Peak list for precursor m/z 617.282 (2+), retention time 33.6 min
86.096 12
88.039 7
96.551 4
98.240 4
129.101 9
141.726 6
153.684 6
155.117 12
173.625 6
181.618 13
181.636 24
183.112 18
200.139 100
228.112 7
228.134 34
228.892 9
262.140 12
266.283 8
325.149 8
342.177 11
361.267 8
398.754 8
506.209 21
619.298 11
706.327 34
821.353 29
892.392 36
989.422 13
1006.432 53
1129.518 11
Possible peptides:
1. NLNADSIDEDK: 0.99
Modified residues: none
Molecular formula: C49H80N14O23
Monoisotopic mass: 1232.5521 Da
Intensity explained: 71%
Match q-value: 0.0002
Observed mass: 1232.549 Da
Termini: one end was not made by the enzyme
Ion assignments: [(86.096, "imm(L/I)"), (88.039, "imm(D)"), (129.101, "y1-H2O"), (200.139, "a2"), (228.134, "b2"), (262.140, "y2"), (325.149, "b3-NH3"), (342.177, "b3"), (506.209, "y4"), (619.298, "y5"), (706.327, "y6"), (821.353, "y7"), (892.392, "y8"), (1006.432, "y9")]

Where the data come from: The analysed material came from Arabidopsis thaliana. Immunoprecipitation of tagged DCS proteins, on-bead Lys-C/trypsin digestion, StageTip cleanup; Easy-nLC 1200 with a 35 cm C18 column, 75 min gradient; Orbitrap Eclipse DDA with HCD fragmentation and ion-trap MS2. Sample conditions: genotype: DCS2 overexpression (YFP tag); treatment: immunoprecipitation bait DCS2 (YFP tag). Digestion was done with trypsin. Fragmentation = HCD.